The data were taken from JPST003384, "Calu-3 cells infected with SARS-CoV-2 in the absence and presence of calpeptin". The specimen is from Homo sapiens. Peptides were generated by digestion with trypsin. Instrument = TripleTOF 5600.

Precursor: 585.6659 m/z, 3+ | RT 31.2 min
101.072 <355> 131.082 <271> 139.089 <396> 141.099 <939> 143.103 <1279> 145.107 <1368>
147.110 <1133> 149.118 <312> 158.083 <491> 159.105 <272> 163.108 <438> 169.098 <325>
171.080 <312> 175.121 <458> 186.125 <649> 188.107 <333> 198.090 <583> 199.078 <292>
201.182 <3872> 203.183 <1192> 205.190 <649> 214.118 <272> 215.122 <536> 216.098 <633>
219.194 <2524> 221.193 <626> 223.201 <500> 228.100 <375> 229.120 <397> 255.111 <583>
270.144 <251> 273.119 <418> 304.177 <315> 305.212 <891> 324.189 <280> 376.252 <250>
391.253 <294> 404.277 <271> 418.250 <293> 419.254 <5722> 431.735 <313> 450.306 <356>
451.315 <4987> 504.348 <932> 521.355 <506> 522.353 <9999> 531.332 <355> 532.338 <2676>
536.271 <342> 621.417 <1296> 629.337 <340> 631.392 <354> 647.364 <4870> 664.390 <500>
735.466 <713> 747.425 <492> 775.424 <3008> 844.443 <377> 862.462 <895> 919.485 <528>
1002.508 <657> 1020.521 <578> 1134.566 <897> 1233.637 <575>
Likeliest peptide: (+304.21)-NLDQSGTNVAK(+304.21) [almost certain, 99%]
Modifications: an iTRAQ 8-plex tag on the N-terminus and an iTRAQ 8-plex tag on K11; Monoisotopic mass: 1753.9784 Da; Protein match: Apolipoprotein L2 (APOL2, Q9BQE5); Taxon: Homo sapiens; Order not fixed by the main ion series: none
Identified fragments: 522.353 -> y2 | 419.254 -> b1 | 451.315 -> y1 | 647.364 -> b3 | 775.424 -> b4 | 532.338 -> b2 | 621.417 -> y3 | 504.348 -> a2 | 1134.566 -> b8 | 862.462 -> b5 | 305.212 -> cleaved tag | 735.466 -> y4 | 1002.508 -> b7-H2O | 186.125 -> int(NV-CO) | 216.098 -> int(QS) | 1020.521 -> b7 | 1233.637 -> b9 | 919.485 -> b6 | 747.425 -> a4 | 273.119 -> int(QSG) | 844.443 -> b5-H2O | 101.072 -> Q immonium | 391.253 -> a1 | 214.118 -> int(NV)